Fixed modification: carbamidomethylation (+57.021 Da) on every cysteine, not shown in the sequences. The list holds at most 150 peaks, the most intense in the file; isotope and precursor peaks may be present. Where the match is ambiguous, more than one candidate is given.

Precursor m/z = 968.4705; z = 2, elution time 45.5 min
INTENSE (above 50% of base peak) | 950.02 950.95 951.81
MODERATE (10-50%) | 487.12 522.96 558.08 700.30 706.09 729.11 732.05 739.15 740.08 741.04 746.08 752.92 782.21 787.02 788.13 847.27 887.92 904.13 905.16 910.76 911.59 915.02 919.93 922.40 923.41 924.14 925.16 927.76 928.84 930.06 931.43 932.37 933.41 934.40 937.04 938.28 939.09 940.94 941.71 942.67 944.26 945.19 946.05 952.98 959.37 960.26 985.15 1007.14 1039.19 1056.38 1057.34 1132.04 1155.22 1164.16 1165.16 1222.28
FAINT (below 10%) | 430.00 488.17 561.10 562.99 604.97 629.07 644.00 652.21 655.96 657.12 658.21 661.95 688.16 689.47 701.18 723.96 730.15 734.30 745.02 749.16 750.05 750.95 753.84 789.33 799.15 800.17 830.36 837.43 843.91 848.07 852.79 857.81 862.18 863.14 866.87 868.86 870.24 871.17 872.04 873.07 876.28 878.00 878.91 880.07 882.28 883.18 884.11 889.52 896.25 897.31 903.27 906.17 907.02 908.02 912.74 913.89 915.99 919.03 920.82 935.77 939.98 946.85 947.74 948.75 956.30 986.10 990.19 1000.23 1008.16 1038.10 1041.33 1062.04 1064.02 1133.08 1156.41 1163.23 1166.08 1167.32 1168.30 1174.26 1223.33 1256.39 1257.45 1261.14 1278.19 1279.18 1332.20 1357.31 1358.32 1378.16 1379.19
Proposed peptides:
1. DGSGDFTTVGEAVAAAPDKK	99%
PTMs: none
Elemental formula: C82H130N22O32
Mass error: +2.2 ppm
Share of listed intensity explained: 13%
Backbone bonds with an ion: 9 of 19
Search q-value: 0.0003
Fragment annotation: y4 487.12 | y5 558.08 | y6 629.07 | y7 700.30 | y8 799.15 | y9 870.24 | y11 1056.38 | y13 1256.39 | y19^2+ 910.76 | b9 880.07 | b6-H2O 561.10 | b9-H2O 862.18 | precursor-H2O^2+ 959.37 | y4 isotope 488.17 | y7 isotope 701.18 | b9-H2O isotope 863.14 | y11 isotope 1057.34

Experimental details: Cleavage enzyme: trypsin. The peptide ions were fragmented by CID. Fragment tolerance: 0.5 m/z.